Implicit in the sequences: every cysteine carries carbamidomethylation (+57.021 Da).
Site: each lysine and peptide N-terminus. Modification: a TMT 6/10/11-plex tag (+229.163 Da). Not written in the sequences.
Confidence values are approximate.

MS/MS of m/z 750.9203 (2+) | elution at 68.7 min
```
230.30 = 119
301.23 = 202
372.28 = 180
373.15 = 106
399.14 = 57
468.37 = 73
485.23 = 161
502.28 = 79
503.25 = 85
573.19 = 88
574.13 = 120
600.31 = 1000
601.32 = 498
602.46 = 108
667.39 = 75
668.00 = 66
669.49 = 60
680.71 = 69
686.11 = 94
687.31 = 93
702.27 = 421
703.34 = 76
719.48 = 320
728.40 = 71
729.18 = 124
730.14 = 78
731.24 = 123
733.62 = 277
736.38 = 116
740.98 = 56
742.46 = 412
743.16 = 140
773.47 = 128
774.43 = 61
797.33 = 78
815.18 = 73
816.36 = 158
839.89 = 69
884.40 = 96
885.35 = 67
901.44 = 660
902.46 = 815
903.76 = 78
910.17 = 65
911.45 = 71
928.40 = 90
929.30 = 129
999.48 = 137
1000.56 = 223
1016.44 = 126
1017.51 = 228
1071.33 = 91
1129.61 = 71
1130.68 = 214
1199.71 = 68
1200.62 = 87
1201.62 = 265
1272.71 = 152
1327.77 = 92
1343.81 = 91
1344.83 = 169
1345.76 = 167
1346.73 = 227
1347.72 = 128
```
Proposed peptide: AALDQSIAAQQR (secure)
Monoisotopic mass: 1499.8259 Da | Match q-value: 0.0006 | Measured neutral mass: 1499.826 Da
Marked peaks:
301.23: b1
372.28: b2
485.23: b3
502.28: y4
573.19: y5
600.31: b4
601.32: b4 isotope
669.49: y6-NH3
728.40: b5
773.47: y7
774.43: y7 isotope
797.33: b6-H2O
815.18: b6
884.40: y8-NH3
885.35: y8-NH3 isotope
901.44: y8
911.45: b7-NH3
928.40: b7
999.48: b8
1016.44: y9
1129.61: y10
1200.62: y11

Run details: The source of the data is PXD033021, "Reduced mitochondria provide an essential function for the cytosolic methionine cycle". The sample derives from Paratrimastix pyriformis. Recorded for this sample: material: cells; tmt channels: differential centrifugation subcellular fractions (LOPIT). Cleaved with trypsin. Acquisition details: instrument Orbitrap Fusion, fragmentation CID. Low-resolution MS/MS; allow 0.5 m/z on fragment masses.